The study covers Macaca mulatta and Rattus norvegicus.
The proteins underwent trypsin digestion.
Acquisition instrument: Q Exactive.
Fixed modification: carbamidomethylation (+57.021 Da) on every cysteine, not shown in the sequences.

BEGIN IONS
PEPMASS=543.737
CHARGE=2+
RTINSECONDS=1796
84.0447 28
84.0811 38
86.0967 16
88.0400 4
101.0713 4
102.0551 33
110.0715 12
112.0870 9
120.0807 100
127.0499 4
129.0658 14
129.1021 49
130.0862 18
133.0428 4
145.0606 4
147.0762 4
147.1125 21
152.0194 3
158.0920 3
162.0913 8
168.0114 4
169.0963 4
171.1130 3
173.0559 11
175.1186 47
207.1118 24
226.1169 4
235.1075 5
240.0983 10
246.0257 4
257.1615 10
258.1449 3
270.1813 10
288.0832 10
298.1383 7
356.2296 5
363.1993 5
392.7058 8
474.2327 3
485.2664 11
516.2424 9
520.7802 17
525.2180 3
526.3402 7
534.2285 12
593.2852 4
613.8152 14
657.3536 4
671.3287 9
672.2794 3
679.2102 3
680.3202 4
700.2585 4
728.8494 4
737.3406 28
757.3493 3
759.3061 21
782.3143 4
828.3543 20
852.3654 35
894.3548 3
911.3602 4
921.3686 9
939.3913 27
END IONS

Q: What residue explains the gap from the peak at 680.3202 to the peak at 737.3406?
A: With a residue mass of 57.0215, glycine (G) matches the gap of 57.0204.

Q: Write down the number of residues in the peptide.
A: 10 amino acid residues.

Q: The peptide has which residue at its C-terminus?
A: Arginine (R)

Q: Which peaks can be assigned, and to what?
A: 175.12: y1 +R | 363.20: y3 +TS | 593.29: y5 +TE | 680.32: y6 +S | 737.34: y7 +G | 852.37: y8 +D | 939.39: y9 +S | 235.11: b2 +FS | 158.09: y1-NH3 | 474.23: y4-H2O | 894.35: b9-H2O | 207.11: a2 | 84.04: Imm-E-H2O | 88.04: Imm-D | 102.06: Imm-E | 112.09: Imm-R-NH3 | 120.08: Imm-F

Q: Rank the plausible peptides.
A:
1. FSDGSTETSR (0.99)

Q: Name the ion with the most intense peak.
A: The identity of the m/z 120.0807 peak is Imm-F: the immonium ion of phenylalanine.